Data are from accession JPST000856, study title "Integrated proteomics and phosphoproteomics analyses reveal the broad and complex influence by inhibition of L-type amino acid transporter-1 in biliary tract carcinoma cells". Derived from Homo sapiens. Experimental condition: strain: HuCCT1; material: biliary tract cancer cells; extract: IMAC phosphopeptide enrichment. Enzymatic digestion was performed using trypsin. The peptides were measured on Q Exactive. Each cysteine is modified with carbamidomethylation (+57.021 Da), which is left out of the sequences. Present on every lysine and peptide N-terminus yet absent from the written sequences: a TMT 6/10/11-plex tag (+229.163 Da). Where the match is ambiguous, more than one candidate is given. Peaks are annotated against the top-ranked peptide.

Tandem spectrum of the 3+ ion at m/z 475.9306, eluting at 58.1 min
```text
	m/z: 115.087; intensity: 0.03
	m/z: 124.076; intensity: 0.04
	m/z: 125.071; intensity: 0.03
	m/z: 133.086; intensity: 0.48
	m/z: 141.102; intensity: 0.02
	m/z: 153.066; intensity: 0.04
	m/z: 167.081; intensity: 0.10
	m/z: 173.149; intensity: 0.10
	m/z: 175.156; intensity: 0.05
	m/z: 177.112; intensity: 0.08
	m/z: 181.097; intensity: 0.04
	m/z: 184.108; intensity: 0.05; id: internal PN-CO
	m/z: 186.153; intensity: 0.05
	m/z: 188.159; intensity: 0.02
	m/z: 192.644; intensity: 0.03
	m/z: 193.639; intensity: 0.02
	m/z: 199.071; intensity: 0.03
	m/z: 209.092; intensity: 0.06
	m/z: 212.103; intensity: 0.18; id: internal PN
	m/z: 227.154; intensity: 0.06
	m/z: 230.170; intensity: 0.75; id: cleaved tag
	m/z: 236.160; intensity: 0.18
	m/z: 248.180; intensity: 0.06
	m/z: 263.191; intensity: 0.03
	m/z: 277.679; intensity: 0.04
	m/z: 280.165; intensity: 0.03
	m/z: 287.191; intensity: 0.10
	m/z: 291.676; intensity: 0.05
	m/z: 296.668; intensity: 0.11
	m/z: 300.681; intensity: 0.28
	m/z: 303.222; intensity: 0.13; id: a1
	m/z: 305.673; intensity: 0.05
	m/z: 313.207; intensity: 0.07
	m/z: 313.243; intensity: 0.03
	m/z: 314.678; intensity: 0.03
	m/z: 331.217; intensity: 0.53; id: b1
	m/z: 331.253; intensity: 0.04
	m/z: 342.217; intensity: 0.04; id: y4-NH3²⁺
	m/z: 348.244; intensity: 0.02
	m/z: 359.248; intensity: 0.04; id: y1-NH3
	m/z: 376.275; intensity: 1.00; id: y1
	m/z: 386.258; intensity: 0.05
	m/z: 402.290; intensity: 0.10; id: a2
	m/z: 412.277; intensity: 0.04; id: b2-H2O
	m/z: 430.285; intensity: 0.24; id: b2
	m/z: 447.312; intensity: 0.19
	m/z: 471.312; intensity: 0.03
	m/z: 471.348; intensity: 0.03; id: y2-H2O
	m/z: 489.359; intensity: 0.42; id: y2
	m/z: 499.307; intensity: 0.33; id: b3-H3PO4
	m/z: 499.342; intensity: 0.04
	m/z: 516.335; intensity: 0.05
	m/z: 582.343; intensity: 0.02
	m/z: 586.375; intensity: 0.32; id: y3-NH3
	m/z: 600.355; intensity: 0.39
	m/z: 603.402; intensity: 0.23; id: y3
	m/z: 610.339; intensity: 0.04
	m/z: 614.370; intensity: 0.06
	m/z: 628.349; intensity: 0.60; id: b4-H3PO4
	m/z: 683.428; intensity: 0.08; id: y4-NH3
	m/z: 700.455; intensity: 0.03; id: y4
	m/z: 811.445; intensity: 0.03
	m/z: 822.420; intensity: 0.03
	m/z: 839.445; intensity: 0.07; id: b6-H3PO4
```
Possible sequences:
1. TVS[Phospho]EPNLK: high, 99%
Modified residues: phosphorylation on S3; Precursor error: +1.2 ppm; Intensity explained: 61%; Bonds covered: 6 of 7; Protein match: Histone deacetylase 7 (HDAC7, Q8WUI4); Protein's organism: Homo sapiens; Observed mass: 1424.770 Da; Stretches of unproven order: S3-E4